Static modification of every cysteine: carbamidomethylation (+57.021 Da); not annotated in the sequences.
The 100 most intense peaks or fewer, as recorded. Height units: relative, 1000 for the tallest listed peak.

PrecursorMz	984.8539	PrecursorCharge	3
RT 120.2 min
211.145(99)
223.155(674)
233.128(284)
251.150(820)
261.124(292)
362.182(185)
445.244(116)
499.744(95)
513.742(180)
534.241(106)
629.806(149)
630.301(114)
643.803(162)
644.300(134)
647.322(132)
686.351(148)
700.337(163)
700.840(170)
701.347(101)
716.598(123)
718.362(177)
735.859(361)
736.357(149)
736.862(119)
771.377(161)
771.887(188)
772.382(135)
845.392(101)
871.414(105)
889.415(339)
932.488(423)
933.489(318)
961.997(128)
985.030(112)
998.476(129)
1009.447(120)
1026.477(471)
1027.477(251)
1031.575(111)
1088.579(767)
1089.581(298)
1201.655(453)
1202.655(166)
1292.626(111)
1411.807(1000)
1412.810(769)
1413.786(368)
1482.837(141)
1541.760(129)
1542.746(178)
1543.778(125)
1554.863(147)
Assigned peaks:
534.241	y4
647.322	y5
718.362	y6
932.488	y8
1031.575	y9
1088.579	y10
1201.655	y11
1411.807	y13
1482.837	y14
251.150	b2
889.415	b7
1026.477	b8
513.742	b8^2
643.803	b10^2
700.337	b11^2
735.859	b12^2
1541.760	b13
771.377	b13^2
362.182	b3-H2O
871.414	b7-H2O
1009.447	b8-NH3
223.155	a2
998.476	a8
211.145	int. PI
233.128	int. PY-CO
261.124	int. PY
445.244	int. PYIA
644.300	b10^2+i
700.840	b11^2+i
701.347	b11^2+2i
736.357	b12^2+i
736.862	b12^2+2i
933.489	y8+i
1027.477	b8+i
1089.581	y10+i
1202.655	y11+i
1412.810	y13+i
Peptide call: HLEFFNTHPYIAAPILGVTLALEEEK - near certain, 99%
Formula: C139H210N32O39
Error: -1.2 ppm
Matched intensity: 83%
Bonds covered: 14 of 25
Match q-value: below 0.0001
From protein: PTS mannose/fructose/sorbose transporter family subunit IID (IGS65_009085, A0AAX1K2R3)
Residues: 61-86
Observed mass: 2951.540 Da

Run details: Sample source (organism): Streptococcus mutans serotype C. The sample: material: cytoplasmic membrane; medium: Terleckyj defined medium; genotype: sfp deletion. Protease used: trypsin. Mass spectrometer used: Q Exactive HF.